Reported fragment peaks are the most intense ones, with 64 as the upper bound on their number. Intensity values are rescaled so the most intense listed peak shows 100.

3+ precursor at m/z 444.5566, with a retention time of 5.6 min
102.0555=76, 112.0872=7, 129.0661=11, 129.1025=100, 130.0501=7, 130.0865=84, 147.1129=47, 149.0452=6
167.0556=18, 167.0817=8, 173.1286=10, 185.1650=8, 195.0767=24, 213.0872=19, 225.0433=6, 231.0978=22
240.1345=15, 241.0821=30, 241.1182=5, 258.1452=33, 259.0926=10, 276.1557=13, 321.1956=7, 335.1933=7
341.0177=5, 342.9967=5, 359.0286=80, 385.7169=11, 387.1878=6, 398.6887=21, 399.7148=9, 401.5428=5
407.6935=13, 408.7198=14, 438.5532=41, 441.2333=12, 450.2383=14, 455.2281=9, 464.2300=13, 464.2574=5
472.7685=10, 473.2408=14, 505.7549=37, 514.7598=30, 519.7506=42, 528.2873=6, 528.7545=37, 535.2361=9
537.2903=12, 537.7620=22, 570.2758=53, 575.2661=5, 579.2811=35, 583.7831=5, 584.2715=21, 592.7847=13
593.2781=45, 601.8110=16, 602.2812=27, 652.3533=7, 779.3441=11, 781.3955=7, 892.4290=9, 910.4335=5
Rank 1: EEENRRLEEK
Match confidence: very high
Other candidates: none in contention
Modified residues: none
Molecular formula: C53H90N18O22
Calculated mass: 1330.6477 Da
Error: +0.2 ppm
Backbone bonds with an ion: 6 of 9
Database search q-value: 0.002
Protein's organism: Mus musculus
Precursor neutral mass: 1330.648 Da
Residues whose order the peaks leave open: N4-R6, L7-E8
Interpreted peaks: 102.0555 = a1, 112.0872 = imm(R-17), 129.1025 = y1-18, 130.0865 = y1-17, 147.1129 = y1, 231.0978 = a2, 241.0821 = b2-18, 258.1452 = y2-18, 259.0926 = b2, 276.1557 = y2, 387.1878 = y3-18, 398.6887 = b6-18(2+), 401.5428 = y9(3+), 407.6935 = b6(2+), 438.5532 = prec-18(3+), 455.2281 = b7-18(2+), 464.2574 = y7-17(2+), 472.7685 = y7(2+), 519.7506 = b8-18(2+), 528.2873 = y8-18(2+), 528.7545 = b8(2+), 537.2903 = y8(2+), 584.2715 = b9-18(2+), 593.2781 = b9(2+), 601.8110 = y9(2+), 910.4335 = b7-17

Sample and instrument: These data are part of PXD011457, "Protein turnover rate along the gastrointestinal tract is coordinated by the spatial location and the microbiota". Sample species: Mus musculus. Sample conditions: treatment: germ-free. Protein digestion was performed with trypsin. MS/MS fragmentation: HCD.